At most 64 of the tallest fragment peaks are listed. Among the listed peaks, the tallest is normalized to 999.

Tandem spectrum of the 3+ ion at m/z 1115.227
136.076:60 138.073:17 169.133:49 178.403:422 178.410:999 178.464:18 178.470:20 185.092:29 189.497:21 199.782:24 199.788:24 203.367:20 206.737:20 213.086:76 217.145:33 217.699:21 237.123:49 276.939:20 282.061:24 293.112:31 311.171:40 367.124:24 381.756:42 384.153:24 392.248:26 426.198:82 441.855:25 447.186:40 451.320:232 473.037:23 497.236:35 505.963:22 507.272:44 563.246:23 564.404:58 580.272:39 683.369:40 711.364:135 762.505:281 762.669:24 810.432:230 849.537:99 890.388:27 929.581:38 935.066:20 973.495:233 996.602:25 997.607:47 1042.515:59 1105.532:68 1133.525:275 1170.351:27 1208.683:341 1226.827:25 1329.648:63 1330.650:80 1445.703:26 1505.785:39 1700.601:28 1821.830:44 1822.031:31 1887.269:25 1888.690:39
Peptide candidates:
- [TMTpro]-SDGFVYC[Carbamidomethyl]PVNDATYEIPDFSPTIK[TMTpro]: 99%
Mods: a TMTpro tag on the N-terminus, carbamidomethylation on C7 and a TMTpro tag on K24; Chemical formula: C140[13C]14H229N29[15N]4O47S; Monoisotopic mass: 3342.6615 Da; Intensity explained: 52%; Backbone bonds with an ion: 13 of 23; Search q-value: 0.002
Peak annotations: 1208.683 [y8], 762.505 [y4], 1133.525 [b7], 973.495 [b6], 451.320 [y1], 810.432 [b5], 711.364 [b4], 849.537 [y5], 426.198 [internal PVND], 1330.650 [b9 isotope], 213.086 [internal PD], 1105.532 [a7], 1329.648 [b9], 136.076 [immonium Y], 564.404 [y2], 507.272 [b2], 381.756 [y4^2], 447.186 [internal PDFS], 683.369 [a4], 311.171 [internal PVN], 497.236 [internal PVNDA], 293.112 [internal YE], 185.092 [internal SP], 392.248 [b1], 996.602 [y6]

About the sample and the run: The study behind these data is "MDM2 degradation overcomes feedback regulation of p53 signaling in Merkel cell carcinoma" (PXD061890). The origin of the sample is Homo sapiens. The peptides result from digestion with trypsin. Fragmentation was carried out by HCD, with Orbitrap Fusion Lumos as the instrument.